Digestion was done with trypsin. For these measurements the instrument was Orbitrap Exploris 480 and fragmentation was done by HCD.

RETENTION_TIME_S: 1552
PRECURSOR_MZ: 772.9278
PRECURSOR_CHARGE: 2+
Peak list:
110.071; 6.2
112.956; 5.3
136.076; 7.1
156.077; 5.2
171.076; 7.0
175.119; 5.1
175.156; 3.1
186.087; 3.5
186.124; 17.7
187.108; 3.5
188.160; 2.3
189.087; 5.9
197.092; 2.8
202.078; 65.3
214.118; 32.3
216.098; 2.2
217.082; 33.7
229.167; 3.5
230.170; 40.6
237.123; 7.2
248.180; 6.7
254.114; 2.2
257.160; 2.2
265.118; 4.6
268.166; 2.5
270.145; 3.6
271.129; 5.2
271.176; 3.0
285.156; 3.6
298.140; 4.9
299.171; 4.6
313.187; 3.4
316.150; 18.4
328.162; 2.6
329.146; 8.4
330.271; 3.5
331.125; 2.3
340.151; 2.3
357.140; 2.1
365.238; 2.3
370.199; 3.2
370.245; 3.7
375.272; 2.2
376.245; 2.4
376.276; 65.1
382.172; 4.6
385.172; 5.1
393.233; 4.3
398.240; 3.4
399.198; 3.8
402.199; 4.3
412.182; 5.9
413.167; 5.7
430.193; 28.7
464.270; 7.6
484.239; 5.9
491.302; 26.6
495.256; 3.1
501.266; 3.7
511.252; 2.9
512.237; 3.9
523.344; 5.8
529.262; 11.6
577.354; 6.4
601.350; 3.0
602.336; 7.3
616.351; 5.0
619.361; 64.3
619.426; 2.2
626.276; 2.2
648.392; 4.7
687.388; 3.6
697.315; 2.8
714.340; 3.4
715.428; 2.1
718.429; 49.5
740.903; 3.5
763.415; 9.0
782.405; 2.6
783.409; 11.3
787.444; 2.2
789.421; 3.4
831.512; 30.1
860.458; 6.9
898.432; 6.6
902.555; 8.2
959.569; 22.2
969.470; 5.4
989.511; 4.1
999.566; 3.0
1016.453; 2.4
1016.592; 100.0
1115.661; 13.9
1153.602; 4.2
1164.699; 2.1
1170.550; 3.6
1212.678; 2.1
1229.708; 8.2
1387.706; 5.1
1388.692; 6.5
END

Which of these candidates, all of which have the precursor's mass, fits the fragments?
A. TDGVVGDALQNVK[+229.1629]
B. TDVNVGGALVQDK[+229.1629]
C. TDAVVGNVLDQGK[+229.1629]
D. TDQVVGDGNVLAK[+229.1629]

Candidate B. b and y ions that find a matching peak: 4 for A, 15 for B, 2 for C and 2 for D.

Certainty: 99%
Annotated peaks:
* 186.09 = GGA internal
* 186.12 = VN-CO internal
* 189.09 = a2
* 214.12 = VN internal
* 217.08 = b2
* 230.17 = whole tag
* 285.16 = VGGA internal
* 298.14 = b3-H2O
* 299.17 = GGAL internal
* 313.19 = VNV internal
* 316.15 = b3
* 328.16 = NVGG internal
* 329.15 = DVN internal
* 376.28 = y1
* 402.20 = a4
* 412.18 = b4-H2O
* 413.17 = b4-NH3
* 430.19 = b4
* 491.30 = y2
* 501.27 = a5
* 511.25 = b5-H2O
* 512.24 = b5-NH3
* 529.26 = b5
* 601.35 = y3-H2O
* 602.34 = y3-NH3
* 619.36 = y3
* 626.28 = b7-NH3
* 697.32 = b8-NH3
* 714.34 = b8
* 718.43 = y4
* 831.51 = y5
* 902.56 = y6
* 959.57 = y7
* 999.57 = y8-NH3
* 1016.59 = y8
* 1115.66 = y9
* 1212.68 = y10-NH3
* 1229.71 = y10